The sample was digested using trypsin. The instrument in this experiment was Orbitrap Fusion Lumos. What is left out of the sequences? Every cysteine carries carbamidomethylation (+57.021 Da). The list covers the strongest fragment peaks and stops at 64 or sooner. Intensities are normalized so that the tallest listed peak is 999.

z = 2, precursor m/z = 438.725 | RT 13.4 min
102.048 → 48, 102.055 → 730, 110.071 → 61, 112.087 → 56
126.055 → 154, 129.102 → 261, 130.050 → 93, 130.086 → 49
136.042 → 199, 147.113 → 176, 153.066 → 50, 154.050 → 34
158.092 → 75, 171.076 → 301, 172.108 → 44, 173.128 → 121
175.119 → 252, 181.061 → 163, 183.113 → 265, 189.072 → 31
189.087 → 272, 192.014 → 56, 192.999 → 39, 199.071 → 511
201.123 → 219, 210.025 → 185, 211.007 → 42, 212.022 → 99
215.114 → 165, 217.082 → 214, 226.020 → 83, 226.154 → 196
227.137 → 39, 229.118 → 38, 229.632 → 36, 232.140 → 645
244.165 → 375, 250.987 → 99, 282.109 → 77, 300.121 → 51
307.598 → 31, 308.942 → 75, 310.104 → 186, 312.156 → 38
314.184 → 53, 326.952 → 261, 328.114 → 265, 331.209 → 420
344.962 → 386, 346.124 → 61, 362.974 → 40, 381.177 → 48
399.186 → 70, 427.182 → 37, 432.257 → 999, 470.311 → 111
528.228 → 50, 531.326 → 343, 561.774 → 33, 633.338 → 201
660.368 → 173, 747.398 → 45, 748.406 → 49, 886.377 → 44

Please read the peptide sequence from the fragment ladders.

Converting the precursor at m/z 438.725 (2+) to neutral mass gives 875.435 Da.

The y series is read from the C-terminus and starts from water plus a proton (19.018):
y1 175.119: +156.101 = R
y2 232.140: +57.021 = G
y3 331.209: +99.069 = V
y4 432.257: +101.048 = T
y5 531.326: +99.069 = V
y6 660.368: +129.042 = E
y7 747.398: +87.030 = S
From the last y ion up to MH+: 129.04 = E

b ladder from the N-terminus, baseline proton = 1.007:
b2 217.082: +216.075 = a gap that fits D + T, or E + S (order open)
b3 346.124: +129.042 = E

The peptide assignment is ESEVTVGR, for which the calculated mass is 875.435 Da.

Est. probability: 99%
Annotation: y1+ (175.119); y2+ (232.140); y3+ (331.209); y4+ (432.257); y5+ (531.326); y6+ (660.368); y7+ (747.398); b2+ (217.082); b3+ (346.124); y1-NH3+ (158.092); y2-NH3+ (215.114); y3-NH3+ (314.184); b2-H2O+ (199.071); b3-H2O+ (328.114); b4-H2O+ (427.182); b5-H2O+ (528.228); a1+ (102.055); a2+ (189.087); internal VT-CO (173.128); internal VT-H2O (183.113); internal VT (201.123); internal EV (229.118); R-NH3 immonium (112.087)